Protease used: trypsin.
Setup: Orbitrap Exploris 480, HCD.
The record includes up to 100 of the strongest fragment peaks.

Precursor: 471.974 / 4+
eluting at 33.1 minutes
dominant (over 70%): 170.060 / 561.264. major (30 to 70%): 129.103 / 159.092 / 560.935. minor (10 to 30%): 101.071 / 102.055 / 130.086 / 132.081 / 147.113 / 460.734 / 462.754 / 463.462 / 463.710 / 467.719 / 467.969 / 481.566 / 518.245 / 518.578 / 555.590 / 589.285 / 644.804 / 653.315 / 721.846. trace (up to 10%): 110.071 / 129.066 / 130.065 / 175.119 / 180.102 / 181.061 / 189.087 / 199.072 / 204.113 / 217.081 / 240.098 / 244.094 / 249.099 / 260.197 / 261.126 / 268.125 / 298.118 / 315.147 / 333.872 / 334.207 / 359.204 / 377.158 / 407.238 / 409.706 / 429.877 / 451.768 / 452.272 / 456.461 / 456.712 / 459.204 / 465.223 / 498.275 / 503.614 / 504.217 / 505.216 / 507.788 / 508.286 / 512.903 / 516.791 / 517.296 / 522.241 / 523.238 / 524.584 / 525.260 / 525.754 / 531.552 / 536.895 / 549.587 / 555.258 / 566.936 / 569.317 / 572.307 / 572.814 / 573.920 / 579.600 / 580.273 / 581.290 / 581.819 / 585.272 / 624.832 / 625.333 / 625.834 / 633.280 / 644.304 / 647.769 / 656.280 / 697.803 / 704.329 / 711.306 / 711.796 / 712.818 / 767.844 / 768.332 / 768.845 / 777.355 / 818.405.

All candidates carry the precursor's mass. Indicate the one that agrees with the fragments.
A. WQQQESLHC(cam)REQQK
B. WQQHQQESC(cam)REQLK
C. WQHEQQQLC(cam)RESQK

B: WQQHQQESC(cam)REQLK. Matched b and y ions stand at 6 for A, 11 for B and 5 for C.

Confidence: confident
Peak labels: {"y(1)": 147.113, "y(2)": 260.197, "y(4)": 517.296, "y(7)(2+)": 460.734, "y(8)(2+)": 525.260, "y(9)(2+)": 589.285, "y(10)(2+)": 653.315, "y(11)(2+)": 721.846, "y(11)(3+)": 481.566, "y(13)(3+)": 566.936, "b(2)": 315.147, "y(1)-H2O": 129.103, "y(1)-NH3": 130.086, "y(10)-H2O(2+)": 644.304, "y(10)-NH3(2+)": 644.804, "y(12)-NH3(2+)": 777.355, "b(2)-NH3": 298.118, "prec-NH3(4+)": 467.719, "int. QQHQ": 522.241, "immonium Q": 101.071, "immonium E": 102.055, "immonium H": 110.071, "immonium W": 159.092, "prec-NH3(4+) M+1": 467.969}